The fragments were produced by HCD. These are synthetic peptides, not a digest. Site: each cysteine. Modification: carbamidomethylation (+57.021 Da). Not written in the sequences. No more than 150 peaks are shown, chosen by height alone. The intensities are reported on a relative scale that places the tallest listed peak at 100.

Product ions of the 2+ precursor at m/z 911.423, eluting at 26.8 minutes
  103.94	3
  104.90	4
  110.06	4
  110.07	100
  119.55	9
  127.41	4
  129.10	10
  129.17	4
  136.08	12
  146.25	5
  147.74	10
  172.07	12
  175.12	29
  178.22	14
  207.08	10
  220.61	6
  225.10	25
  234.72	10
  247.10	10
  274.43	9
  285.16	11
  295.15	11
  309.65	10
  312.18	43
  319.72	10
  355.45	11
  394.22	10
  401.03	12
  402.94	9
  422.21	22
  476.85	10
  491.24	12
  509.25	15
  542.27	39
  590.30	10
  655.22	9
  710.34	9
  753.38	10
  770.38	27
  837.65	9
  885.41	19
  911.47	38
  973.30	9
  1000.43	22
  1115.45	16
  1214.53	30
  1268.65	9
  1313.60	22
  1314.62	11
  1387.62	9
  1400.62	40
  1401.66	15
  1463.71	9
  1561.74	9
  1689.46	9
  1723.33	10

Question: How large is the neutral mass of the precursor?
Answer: Mass (neutral) 1820.831 Da, computed as (m/z − 1.00728) × 2.

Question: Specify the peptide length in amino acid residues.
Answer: 16 residues long.

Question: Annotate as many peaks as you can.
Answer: 175.12 y1 +R, 312.18 y2 +H, 542.27 y4 +TE, 770.38 y6 +LD, 885.41 y7 +D, 1000.43 y8 +D, 1115.45 y9 +D, 1214.53 y10 +V, 1313.60 y11 +V, 1400.62 y12 +S, 172.07 b2 +NG, 285.16 b3 +L, 422.21 b4 +H, 509.25 b5 +S, 295.15 y2-NH3, 491.24 b5-H2O, 590.30 b6-H2O, 225.10 internal-HS, 110.07 imm. H

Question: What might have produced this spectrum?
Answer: NGLHSVVDDDLDTEHR
Confidence: almost certain, 99%

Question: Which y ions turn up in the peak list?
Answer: y1, y2, y4, y6, y7, y8, y9, y10, y11 and y12.

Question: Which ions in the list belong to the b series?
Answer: b2, b3, b4 and b5.

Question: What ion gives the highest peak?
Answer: m/z 110.07 represents imm. H, namely the immonium ion of histidine.

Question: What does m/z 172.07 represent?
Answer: The annotation at m/z 172.07 is b2, which stands for the first 2 residues (NG), charge 1+.